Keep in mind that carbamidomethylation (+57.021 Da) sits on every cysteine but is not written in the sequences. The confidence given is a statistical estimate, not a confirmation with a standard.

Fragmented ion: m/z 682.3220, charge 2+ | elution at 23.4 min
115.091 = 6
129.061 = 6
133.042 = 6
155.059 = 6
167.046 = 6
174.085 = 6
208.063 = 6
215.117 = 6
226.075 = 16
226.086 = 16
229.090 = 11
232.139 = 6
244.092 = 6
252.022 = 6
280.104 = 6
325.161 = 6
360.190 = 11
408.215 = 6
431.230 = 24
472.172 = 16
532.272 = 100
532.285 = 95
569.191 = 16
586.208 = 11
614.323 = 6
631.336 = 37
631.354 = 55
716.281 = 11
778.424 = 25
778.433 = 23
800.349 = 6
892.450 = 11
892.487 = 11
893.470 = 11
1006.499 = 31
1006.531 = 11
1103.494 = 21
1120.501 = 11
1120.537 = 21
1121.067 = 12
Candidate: [Acetyl]-NSNNNFVTAQGR - high, 85%
Modifications: acetylation on the N-terminus
Molecular formula: C55H86N20O21
Monoisotopic mass: 1362.6276 Da
Intensity explained: 56%
Peak annotations: 129.061 [a1], 215.117 [y2-NH3], 226.086 [b2-H2O], 229.090 [NN internal], 232.139 [y2], 244.092 [b2], 360.190 [y3], 431.230 [y4], 472.172 [b4], 532.285 [y5], 569.191 [b5-NH3], 586.208 [b5], 614.323 [y6-NH3], 631.354 [y6], 778.424 [y7], 892.450 [y8], 1006.499 [y9], 1103.494 [y10-NH3], 1120.537 [y10]

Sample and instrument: Sample species: Vitis vinifera. Sample conditions: material: leaf apoplastic fluid; extract: apoplastic proteins, methanol/ammonium acetate precipitated, in-gel trypsin digest. Protease: trypsin. Measurements were performed with TripleTOF 6600 as the instrument.